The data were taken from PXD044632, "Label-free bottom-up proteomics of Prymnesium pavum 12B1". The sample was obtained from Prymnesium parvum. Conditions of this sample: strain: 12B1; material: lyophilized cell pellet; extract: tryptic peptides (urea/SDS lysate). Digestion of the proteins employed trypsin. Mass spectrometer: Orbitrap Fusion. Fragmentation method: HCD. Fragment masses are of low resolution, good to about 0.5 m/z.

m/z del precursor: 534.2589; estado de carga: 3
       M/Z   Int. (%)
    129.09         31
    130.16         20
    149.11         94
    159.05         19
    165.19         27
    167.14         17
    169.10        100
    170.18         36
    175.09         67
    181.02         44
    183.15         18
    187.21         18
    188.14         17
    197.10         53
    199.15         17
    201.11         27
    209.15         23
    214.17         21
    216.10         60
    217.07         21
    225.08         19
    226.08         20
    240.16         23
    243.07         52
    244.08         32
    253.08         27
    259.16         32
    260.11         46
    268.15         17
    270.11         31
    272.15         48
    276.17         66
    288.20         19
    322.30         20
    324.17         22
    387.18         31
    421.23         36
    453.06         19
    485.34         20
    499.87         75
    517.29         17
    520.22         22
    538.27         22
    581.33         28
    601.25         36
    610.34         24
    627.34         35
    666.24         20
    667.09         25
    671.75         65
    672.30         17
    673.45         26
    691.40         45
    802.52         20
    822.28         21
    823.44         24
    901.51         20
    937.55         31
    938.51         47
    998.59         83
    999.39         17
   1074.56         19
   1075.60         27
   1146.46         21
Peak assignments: 175.09 -> y1, 322.30 -> y2, 453.06 -> y3, 581.33 -> y4, 822.28 -> y6, 937.55 -> y7, 1074.56 -> y8, 671.75 -> y11²⁺, 260.11 -> b2, 691.40 -> y5-H2O
Proposed sequence: MQPVAHDLQQMFR (confidence 0.90)
Mods: none; Precursor mass error: -6.3 ppm; Cleavages seen: 8 of 12; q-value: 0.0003; Protein match: Nucleotide-diphospho-sugar transferase domain-containing protein (AB1Y20_010837, A0AB34ISM5); Protein positions: 352-364; Taxon: Prymnesium parvum; Neutral mass: 1599.755 Da